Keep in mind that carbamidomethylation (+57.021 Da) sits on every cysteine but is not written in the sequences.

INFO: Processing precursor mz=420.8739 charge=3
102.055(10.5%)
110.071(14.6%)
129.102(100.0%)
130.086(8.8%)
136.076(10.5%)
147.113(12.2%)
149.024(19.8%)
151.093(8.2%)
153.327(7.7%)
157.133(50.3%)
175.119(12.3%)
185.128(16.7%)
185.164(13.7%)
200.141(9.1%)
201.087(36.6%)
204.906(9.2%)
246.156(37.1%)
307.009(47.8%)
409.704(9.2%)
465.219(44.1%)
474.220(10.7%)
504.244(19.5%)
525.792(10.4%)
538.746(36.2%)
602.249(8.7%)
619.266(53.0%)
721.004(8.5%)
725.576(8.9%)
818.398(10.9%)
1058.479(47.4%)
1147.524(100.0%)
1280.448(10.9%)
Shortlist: {"LAEEAKDEEAR": "confident"}
Elemental formula: C51H85N15O22
Calculated mass: 1259.5994 Da
Precursor mass error: +0.4 ppm
Share of listed intensity explained: 64%
Bond coverage: 8 of 10
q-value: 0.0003
Protein match: Tetratricopeptide repeat protein 19, mitochondrial (NEMVEDRAFT_v1g240214, A7RRN8)
Precursor neutral mass: 1259.600 Da
Stretches of unproven order: A5-K6
Peak assignments: {"102.055": "Imm-E", "157.133": "a2", "175.119": "y1", "185.128": "b2", "200.141": "int AK", "201.087": "int AE", "246.156": "y2", "409.704": "y7++", "465.219": "y8-H2O++", "474.220": "y8++", "504.244": "y4", "538.746": "y9++", "602.249": "y5-NH3", "619.266": "y5", "818.398": "y7", "1058.479": "y9-H2O", "1147.524": "y10"}

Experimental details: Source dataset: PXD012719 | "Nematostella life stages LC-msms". Sample organism: Nematostella vectensis. The protease here was trypsin. Which instrument? Q Exactive. The software merged each recognised isotope cluster into one peak at charge 1.